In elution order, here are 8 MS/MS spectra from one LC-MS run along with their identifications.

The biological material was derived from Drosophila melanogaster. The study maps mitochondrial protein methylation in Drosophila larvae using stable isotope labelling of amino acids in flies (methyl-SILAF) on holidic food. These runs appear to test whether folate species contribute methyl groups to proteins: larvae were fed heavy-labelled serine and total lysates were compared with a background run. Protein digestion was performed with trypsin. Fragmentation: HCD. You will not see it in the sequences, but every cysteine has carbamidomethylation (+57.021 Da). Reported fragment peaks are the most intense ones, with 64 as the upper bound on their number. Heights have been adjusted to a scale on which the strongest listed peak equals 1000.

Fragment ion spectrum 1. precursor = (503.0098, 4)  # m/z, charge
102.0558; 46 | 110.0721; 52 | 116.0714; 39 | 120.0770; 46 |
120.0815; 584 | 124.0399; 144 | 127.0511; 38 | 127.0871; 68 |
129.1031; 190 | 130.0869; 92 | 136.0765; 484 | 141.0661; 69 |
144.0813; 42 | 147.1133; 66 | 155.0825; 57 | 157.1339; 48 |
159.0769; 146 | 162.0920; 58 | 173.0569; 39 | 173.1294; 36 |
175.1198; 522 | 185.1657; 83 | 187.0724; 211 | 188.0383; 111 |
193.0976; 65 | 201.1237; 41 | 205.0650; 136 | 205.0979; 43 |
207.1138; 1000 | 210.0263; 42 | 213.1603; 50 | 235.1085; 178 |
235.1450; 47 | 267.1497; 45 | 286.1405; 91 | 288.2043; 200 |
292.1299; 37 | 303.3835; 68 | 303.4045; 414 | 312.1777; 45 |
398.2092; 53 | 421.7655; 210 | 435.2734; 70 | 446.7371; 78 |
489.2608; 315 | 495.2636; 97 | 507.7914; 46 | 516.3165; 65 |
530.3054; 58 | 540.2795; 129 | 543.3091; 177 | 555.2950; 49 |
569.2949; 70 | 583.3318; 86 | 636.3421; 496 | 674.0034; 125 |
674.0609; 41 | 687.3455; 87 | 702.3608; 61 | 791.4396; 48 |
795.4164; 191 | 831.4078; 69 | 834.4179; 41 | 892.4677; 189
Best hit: GEVLSAYVGSGPPPDTGLHR
Reliability: high
Chemical formula: C88H137N25O29
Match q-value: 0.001
Taxon: Drosophila melanogaster
Residues whose order the peaks leave open: G1-E2, L4-G11, P14-D15, T16-L18
Matched peaks:
- 175.1198: y1
- 312.1777: y2
- 583.3318: y5
- 795.4164: y7
- 398.2092: y7++
- 892.4677: y8
- 446.7371: y8++
- 495.2636: y9++
- 187.0724: b2
- 286.1405: b3
- 159.0769: a2
- 102.0558: imm(E)
- 110.0721: imm(H)
- 136.0765: imm(Y)

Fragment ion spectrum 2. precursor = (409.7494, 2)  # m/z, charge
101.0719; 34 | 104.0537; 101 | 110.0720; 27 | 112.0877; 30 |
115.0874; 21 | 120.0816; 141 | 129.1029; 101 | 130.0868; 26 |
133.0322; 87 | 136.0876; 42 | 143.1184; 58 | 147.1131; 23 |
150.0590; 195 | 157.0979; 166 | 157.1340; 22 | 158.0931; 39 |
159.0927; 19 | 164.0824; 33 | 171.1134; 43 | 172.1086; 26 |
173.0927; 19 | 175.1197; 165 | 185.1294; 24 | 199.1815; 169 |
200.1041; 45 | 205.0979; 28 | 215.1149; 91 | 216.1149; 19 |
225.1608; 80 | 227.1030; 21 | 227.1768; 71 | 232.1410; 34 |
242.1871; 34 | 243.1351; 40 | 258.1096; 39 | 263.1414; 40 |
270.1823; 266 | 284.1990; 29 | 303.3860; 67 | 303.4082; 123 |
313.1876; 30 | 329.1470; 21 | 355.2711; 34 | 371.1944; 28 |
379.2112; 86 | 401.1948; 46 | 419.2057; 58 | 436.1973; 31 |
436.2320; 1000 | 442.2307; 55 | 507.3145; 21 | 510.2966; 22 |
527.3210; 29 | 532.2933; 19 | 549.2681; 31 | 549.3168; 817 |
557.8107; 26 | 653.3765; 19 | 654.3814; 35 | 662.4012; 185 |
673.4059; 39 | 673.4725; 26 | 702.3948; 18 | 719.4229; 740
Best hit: VGLLGFGR
Reliability: very high
Chemical formula: C38H63N11O9
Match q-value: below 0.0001
Residues whose order the peaks leave open: none
Matched peaks:
- 175.1197: y1
- 232.1410: y2
- 379.2112: y3
- 436.2320: y4
- 549.3168: y5
- 662.4012: y6
- 719.4229: y7
- 157.0979: b2
- 270.1823: b3
- 158.0931: y1-NH3
- 215.1149: y2-NH3
- 419.2057: y4-NH3
- 532.2933: y5-NH3
- 702.3948: y7-NH3
- 129.1029: a2
- 242.1871: a3
- 143.1184: int GL-CO
- 171.1134: int GL
- 199.1815: int LL-CO
- 205.0979: int GF
- 227.1768: int LL
- 284.1990: int GLL
- 112.0877: imm(R-NH3)
- 120.0816: imm(F)

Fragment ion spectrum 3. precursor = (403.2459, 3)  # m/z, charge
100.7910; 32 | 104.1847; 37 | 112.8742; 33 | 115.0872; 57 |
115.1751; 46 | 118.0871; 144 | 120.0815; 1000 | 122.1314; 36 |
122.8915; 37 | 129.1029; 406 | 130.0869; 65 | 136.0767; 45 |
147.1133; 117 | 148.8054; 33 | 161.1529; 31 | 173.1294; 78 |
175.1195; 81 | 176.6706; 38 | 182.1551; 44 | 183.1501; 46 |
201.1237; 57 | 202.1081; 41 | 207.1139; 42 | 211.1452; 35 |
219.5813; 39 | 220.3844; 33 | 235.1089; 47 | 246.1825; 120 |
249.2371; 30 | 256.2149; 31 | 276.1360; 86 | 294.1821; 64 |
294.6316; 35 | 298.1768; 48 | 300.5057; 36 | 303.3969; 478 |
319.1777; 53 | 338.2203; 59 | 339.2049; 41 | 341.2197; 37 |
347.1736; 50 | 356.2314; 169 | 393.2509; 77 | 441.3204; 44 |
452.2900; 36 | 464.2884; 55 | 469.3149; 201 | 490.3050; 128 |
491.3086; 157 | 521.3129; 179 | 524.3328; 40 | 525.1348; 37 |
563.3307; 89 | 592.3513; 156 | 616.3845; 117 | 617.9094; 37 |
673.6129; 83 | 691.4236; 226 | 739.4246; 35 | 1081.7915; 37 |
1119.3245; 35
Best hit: KNILFAGAFVK
Reliability: very high
Chemical formula: C59H94N14O13
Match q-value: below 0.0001
Taxon: Drosophila melanogaster
Residues whose order the peaks leave open: K1-I3
Matched peaks:
- 147.1133: y1
- 246.1825: y2
- 393.2509: y3
- 464.2884: y4
- 521.3129: y5
- 592.3513: y6
- 739.4246: y7
- 356.2314: b3
- 469.3149: b4
- 616.3845: b5
- 129.1029: y1-H2O
- 130.0869: y1-NH3
- 338.2203: b3-H2O
- 339.2049: b3-NH3
- 452.2900: b4-NH3
- 441.3204: a4
- 276.1360: int FAG
- 341.2197: int NIL
- 347.1736: int FAGA
- 120.0815: imm(F)

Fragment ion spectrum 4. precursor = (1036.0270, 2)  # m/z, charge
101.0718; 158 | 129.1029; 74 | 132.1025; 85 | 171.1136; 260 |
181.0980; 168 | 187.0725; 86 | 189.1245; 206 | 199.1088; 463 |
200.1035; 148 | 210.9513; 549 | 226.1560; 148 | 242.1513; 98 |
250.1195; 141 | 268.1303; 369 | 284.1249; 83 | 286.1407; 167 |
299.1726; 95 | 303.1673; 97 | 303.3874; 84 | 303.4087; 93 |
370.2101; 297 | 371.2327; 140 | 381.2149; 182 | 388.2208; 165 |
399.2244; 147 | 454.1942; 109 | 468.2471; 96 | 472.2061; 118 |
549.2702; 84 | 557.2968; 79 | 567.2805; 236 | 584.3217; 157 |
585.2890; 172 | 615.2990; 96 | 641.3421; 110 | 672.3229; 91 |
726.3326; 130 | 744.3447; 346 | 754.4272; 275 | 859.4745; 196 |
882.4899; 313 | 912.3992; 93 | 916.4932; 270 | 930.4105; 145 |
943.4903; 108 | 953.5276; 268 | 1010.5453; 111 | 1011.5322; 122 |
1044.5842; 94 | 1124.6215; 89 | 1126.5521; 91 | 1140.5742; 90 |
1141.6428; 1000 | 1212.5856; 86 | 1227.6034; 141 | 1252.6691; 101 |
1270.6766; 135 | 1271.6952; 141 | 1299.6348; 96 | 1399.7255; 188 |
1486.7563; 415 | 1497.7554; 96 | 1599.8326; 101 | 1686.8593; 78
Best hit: GEPTSLSEEPKGPGFGLQAGL
Reliability: very high
Chemical formula: C91H143N23O32
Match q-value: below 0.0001
Taxon: Drosophila melanogaster
Residues whose order the peaks leave open: G1-E2, P13-L17, Q18-A19
Matched peaks:
- 132.1025: y1
- 189.1245: y2
- 388.2208: y4
- 859.4745: y9
- 916.4932: y10
- 1044.5842: y11
- 1141.6428: y12
- 1270.6766: y13
- 1399.7255: y14
- 1486.7563: y15
- 1599.8326: y16
- 1686.8593: y17
- 187.0725: b2
- 284.1249: b3
- 472.2061: b5
- 585.2890: b6
- 672.3229: b7
- 930.4105: b9
- 1212.5856: b12
- 171.1136: y2-H2O
- 242.1513: y3-H2O
- 370.2101: y4-H2O
- 1124.6215: y12-NH3
- 1252.6691: y13-H2O
- 454.1942: b5-H2O
- 567.2805: b6-H2O
- 912.3992: b9-H2O
- 557.2968: a6
- 268.1303: int PTS-H2O
- 286.1407: int PTS
- 299.1726: int GLQ
- 399.2244: int PTSL
- 584.3217: int PKGPGF
- 615.2990: int PTSLSE
- 101.0718: imm(Q)

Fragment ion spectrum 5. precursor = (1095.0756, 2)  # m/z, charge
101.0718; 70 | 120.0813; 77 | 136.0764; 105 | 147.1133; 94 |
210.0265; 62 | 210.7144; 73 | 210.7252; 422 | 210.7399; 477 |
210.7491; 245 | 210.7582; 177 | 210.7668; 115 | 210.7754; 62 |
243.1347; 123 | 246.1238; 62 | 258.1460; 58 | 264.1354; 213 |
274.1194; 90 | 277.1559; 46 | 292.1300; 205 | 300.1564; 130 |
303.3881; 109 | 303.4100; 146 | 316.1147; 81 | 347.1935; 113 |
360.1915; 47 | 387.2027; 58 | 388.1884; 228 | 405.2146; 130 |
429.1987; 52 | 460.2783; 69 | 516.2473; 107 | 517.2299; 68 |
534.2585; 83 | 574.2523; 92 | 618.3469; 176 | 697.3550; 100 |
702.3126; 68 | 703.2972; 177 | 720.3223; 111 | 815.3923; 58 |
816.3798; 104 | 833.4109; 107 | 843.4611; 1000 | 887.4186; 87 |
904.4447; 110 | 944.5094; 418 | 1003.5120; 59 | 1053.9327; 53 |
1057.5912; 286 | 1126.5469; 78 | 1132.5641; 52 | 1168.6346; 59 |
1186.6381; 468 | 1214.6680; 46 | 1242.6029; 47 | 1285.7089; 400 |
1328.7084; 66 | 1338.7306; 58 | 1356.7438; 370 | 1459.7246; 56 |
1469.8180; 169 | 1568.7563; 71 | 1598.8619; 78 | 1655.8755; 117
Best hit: QYLEGELAVELTPQGTLAEK
Reliability: very high
Chemical formula: C97H157N23O34
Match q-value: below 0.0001
Residues whose order the peaks leave open: Q1-Y2, P13-Q14, G15-T16, A18-E19
Matched peaks:
- 147.1133: y1
- 347.1935: y3
- 460.2783: y4
- 618.3469: y6
- 843.4611: y8
- 944.5094: y9
- 1057.5912: y10
- 1186.6381: y11
- 1285.7089: y12
- 1356.7438: y13
- 1469.8180: y14
- 1598.8619: y15
- 1655.8755: y16
- 292.1300: b2
- 405.2146: b3
- 534.2585: b4
- 720.3223: b6
- 833.4109: b7
- 904.4447: b8
- 1003.5120: b9
- 1132.5641: b10
- 258.1460: y2-H2O
- 1168.6346: y11-H2O
- 1338.7306: y13-H2O
- 274.1194: b2-H2O
- 387.2027: b3-H2O
- 388.1884: b3-NH3
- 516.2473: b4-H2O
- 517.2299: b4-NH3
- 574.2523: b5-NH3
- 702.3126: b6-H2O
- 703.2972: b6-NH3
- 815.3923: b7-H2O
- 816.3798: b7-NH3
- 887.4186: b8-NH3
- 101.0718: a1
- 264.1354: a2
- 243.1347: int LE
- 277.1559: int YL
- 300.1564: int LEG
- 316.1147: int EGE
- 429.1987: int LEGE
- 136.0764: imm(Y)

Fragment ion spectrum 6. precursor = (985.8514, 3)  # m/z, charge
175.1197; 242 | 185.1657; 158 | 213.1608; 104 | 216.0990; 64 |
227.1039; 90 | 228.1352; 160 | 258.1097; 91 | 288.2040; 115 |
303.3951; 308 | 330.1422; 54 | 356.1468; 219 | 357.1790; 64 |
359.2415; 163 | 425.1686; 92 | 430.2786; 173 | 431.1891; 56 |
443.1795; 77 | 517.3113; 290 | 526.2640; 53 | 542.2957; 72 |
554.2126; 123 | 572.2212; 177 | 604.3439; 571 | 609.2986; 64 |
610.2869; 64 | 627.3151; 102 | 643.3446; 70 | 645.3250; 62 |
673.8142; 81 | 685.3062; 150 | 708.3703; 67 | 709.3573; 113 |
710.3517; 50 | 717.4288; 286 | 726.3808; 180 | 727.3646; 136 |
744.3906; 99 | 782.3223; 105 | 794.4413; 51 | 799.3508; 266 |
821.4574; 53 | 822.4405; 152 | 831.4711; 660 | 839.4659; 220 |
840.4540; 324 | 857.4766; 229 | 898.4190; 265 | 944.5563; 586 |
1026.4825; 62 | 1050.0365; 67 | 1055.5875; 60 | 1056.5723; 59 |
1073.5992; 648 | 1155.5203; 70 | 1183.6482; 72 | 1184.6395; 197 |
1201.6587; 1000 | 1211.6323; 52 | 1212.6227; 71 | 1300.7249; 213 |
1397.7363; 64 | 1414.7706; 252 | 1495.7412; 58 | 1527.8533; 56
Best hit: VITNNTTLPEESELNVQELNLSSAALR
Reliability: very high
Chemical formula: C125H211N35O47
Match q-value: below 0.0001
Residues whose order the peaks leave open: V1-I2, T3-N5, P9-E11, S12-E13
Matched peaks:
- 175.1197: y1
- 288.2040: y2
- 359.2415: y3
- 430.2786: y4
- 517.3113: y5
- 604.3439: y6
- 717.4288: y7
- 831.4711: y8
- 944.5563: y9
- 1073.5992: y10
- 1201.6587: y11
- 1300.7249: y12
- 1414.7706: y13
- 1527.8533: y14
- 1050.0365: y19++
- 213.1608: b2
- 542.2957: b5
- 643.3446: b6
- 744.3906: b7
- 857.4766: b8
- 1212.6227: b11
- 1055.5875: y10-H2O
- 1056.5723: y10-NH3
- 1183.6482: y11-H2O
- 1184.6395: y11-NH3
- 1397.7363: y13-NH3
- 726.3808: b7-H2O
- 727.3646: b7-NH3
- 839.4659: b8-H2O
- 840.4540: b8-NH3
- 185.1657: a2
- 216.0990: int TN
- 227.1039: int PE
- 228.1352: int LN
- 258.1097: int QE
- 330.1422: int TNN
- 356.1468: int PEE
- 357.1790: int ELN
- 431.1891: int TNNT
- 443.1795: int PEES
- 572.2212: int PEESE
- 685.3062: int PEESEL

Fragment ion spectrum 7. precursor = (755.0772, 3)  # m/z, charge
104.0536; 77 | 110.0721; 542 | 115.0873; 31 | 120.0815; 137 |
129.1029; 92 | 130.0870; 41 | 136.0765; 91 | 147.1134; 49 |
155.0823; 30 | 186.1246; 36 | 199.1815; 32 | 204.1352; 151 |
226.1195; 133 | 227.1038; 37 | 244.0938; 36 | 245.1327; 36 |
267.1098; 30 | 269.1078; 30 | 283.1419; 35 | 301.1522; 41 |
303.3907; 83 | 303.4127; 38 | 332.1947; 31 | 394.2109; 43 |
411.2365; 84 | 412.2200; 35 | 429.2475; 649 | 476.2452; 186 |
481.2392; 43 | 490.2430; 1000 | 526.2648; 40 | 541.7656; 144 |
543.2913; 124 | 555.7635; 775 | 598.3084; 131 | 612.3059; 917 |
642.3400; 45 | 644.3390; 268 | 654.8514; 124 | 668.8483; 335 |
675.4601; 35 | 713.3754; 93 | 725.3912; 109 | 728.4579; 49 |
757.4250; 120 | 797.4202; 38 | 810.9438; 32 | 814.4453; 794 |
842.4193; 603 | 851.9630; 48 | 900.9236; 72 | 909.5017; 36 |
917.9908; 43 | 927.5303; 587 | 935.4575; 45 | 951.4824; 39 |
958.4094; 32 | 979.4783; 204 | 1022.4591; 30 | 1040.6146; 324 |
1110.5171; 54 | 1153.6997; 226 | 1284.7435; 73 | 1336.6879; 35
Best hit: REGWLAEHMLILGITNPQGK
Reliability: very high
Chemical formula: C101H163N29O28S
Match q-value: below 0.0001
Taxon: Drosophila melanogaster
Residues whose order the peaks leave open: R1-L5
Matched peaks:
- 147.1134: y1
- 204.1352: y2
- 332.1947: y3
- 429.2475: y4
- 543.2913: y5
- 644.3390: y6
- 757.4250: y7
- 814.4453: y8
- 927.5303: y9
- 1040.6146: y10
- 1153.6997: y11
- 1284.7435: y12
- 642.3400: b5
- 713.3754: b6
- 842.4193: b7
- 979.4783: b8
- 490.2430: b8++
- 1110.5171: b9
- 555.7635: b9++
- 612.3059: b10++
- 1336.6879: b11
- 668.8483: b11++
- 725.3912: b12++
- 917.9908: b16++
- 129.1029: y1-H2O
- 130.0870: y1-NH3
- 186.1246: y2-H2O
- 411.2365: y4-H2O
- 412.2200: y4-NH3
- 526.2648: y5-NH3
- 797.4202: y8-NH3
- 481.2392: b8-H2O++
- 851.9630: b15-H2O++
- 951.4824: a8
- 226.1195: int PQ
- 245.1327: int ML
- 267.1098: int EH
- 269.1078: int HM
- 283.1419: int PQG
- 104.0536: imm(M)
- 110.0721: imm(H)

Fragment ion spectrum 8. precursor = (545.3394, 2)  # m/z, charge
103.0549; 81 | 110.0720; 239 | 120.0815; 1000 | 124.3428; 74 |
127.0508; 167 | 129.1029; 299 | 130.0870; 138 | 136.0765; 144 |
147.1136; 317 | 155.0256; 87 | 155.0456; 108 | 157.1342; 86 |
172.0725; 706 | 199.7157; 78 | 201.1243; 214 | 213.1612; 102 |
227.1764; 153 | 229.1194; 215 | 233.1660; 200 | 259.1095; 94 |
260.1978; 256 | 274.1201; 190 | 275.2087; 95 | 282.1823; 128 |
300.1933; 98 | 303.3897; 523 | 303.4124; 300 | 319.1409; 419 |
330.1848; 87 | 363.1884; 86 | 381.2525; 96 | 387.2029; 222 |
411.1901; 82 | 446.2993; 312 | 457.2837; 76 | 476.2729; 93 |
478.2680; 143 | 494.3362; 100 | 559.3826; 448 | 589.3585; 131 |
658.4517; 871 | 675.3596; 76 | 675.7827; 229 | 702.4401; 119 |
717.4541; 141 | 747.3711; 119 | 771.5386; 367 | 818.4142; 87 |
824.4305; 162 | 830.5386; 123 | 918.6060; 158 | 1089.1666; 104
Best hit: GNFLVLSVLK
Reliability: very high
Chemical formula: C52H88N12O13
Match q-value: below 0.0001
Taxon: Drosophila melanogaster
Residues whose order the peaks leave open: G1-N2, S7-V8
Matched peaks:
- 147.1136: y1
- 260.1978: y2
- 446.2993: y4
- 559.3826: y5
- 658.4517: y6
- 771.5386: y7
- 918.6060: y8
- 172.0725: b2
- 319.1409: b3
- 129.1029: y1-H2O
- 130.0870: y1-NH3
- 155.0456: b2-NH3
- 201.1243: int LS
- 213.1612: int LV
- 282.1823: int VLS-H2O
- 300.1933: int VLS
- 120.0815: imm(F)